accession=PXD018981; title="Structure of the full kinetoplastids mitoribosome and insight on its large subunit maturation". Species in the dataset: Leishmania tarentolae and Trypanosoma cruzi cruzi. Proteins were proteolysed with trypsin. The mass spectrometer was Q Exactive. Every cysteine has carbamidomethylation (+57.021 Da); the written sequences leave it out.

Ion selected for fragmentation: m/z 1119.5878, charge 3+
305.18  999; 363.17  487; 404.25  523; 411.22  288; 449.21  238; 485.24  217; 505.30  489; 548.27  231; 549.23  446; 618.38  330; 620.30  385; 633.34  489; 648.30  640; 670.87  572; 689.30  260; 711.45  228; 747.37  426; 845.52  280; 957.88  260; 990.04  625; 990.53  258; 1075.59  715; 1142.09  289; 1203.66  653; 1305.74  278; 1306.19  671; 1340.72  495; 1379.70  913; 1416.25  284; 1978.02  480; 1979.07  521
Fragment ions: {"y3 +SAK": 305.18, "y4 +V": 404.25, "y5 +T": 505.30, "y6 +L": 618.38, "y9 +GAV": 845.52, "y11 +ET": 1075.59, "y12 +Q": 1203.66, "y13 +H": 1340.72, "y13^2+": 670.87, "b3 +AQY": 363.17, "b5 +GE": 549.23, "b6 +V": 648.30, "b7 +V": 747.37, "b13": 1379.70, "a6": 620.30, "int PVVD": 411.22, "int YGEV": 449.21}
Match: AQYGEVVGQGYKVPVVDVQHQETGAVLTVSAK, probability 90%
Mods: none
Calculated monoisotopic mass: 3355.7412 Da
Intensity explained: 64%
Bonds covered: 13 of 31
Organism: Leishmania tarentolae